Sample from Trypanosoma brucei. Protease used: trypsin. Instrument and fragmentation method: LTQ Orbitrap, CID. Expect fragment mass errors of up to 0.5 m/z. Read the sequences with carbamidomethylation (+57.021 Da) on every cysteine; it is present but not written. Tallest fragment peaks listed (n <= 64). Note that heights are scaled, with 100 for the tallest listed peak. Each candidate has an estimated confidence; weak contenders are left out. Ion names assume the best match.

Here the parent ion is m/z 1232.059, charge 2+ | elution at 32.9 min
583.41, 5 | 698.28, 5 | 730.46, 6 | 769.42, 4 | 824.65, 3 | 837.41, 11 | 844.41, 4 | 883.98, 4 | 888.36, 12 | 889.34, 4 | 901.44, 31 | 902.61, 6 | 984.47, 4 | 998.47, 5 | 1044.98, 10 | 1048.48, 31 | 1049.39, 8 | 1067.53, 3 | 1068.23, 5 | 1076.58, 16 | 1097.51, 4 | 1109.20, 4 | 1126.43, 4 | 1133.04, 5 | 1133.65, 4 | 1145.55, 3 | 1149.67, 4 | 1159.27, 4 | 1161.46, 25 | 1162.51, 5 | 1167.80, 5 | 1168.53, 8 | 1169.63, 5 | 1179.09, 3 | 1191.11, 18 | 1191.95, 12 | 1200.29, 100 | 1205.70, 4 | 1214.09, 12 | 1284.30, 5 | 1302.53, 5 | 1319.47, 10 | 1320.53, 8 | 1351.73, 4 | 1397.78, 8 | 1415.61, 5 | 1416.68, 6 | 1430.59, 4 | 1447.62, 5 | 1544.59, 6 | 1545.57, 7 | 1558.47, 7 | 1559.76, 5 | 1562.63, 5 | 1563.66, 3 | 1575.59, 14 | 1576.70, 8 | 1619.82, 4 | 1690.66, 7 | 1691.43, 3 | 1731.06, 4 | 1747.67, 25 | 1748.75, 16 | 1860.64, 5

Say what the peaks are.
y8 (1048.48), y7 (901.44), y15 (1747.67), y9 (1161.46), y19^2+ (1076.58), y15 isotope (1748.75), y13 (1575.59), b9 (888.36), y11 (1319.47), y11 isotope (1320.53), b14-18 (1397.78), y13 isotope (1576.70), y8 isotope (1049.39), y14 (1690.66), b15-17 (1545.57), b15-18 (1544.59), y7 isotope (902.61), b7-18 (698.28), y12 (1447.62), y16 (1860.64), b15 (1562.63), y20^2+ (1133.04), b14 (1415.61), y9 isotope (1162.51), b10-18 (998.47), y6 (844.41), b9 isotope (889.34), y12-17 (1430.59), b11-18 (1126.43), b16 (1619.82), b15 isotope (1563.66)

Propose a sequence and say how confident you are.
TPIM[+15.9949]GSIGDQQSALFGNM[+15.9949]CFEK (99%)

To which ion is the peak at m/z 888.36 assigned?
m/z 888.36 is identified as b9, representing the first 9 residues (TPIMGSIGD), charge 1+.

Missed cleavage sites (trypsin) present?
None present.